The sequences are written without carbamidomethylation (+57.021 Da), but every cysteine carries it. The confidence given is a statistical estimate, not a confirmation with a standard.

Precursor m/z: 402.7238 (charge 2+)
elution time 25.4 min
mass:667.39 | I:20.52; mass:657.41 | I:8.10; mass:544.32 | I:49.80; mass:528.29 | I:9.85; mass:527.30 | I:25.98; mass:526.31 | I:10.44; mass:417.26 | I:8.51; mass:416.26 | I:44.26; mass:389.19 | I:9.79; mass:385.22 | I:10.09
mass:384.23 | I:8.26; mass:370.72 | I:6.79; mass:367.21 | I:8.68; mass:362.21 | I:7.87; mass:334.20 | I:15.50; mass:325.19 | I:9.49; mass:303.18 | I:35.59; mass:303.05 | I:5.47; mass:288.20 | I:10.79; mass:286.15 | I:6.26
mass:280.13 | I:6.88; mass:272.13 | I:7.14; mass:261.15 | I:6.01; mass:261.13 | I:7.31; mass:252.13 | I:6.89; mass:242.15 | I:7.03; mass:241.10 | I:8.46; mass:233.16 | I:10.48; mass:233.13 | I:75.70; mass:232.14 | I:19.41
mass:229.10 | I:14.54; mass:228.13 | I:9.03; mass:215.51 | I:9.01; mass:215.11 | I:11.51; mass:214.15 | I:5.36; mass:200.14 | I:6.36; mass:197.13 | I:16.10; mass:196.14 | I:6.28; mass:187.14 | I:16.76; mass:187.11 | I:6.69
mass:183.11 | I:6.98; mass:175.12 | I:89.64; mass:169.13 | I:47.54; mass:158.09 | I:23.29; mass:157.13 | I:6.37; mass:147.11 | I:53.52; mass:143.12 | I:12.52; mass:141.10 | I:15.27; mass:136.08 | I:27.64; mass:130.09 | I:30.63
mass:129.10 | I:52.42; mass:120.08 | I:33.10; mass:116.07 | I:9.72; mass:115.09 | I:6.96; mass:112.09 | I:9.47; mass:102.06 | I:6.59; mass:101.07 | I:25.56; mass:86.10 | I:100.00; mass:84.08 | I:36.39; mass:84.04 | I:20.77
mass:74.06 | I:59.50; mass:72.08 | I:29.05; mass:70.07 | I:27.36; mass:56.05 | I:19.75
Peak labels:
  86.10 L/I immonium
  175.12 y(1)
  233.13 a(2)
  544.32 y(5)
  416.26 y(4)
  303.18 y(3)
  527.30 y(5)-NH3
  101.07 Q immonium
  158.09 y(1)-NH3
  84.04 Q-NH3 immonium
  232.14 y(2)
  197.13 b(2)-CH4SO
  215.11 y(2)-NH3
  389.19 b(3)
  325.19 b(3)-CH4SO
  112.09 R-NH3 immonium
  657.41 y(6)
  261.13 b(2)
  242.15 int(LAG)
  370.72 precursor-CH4SO++
  286.15 y(3)-NH3
Best candidate: M[Oxidation]LQLAGR (99%)
Theoretical neutral mass: 803.4324 Da; Precursor error: +0.9 ppm; Backbone bonds with an ion: 6 of 6; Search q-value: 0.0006; Species: Homo sapiens; Observed mass: 803.433 Da; Residues whose order the peaks leave open: none

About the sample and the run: The biological material was derived from Homo sapiens. Enzyme: trypsin. Spectra were recorded on Q Exactive HF using HCD fragmentation.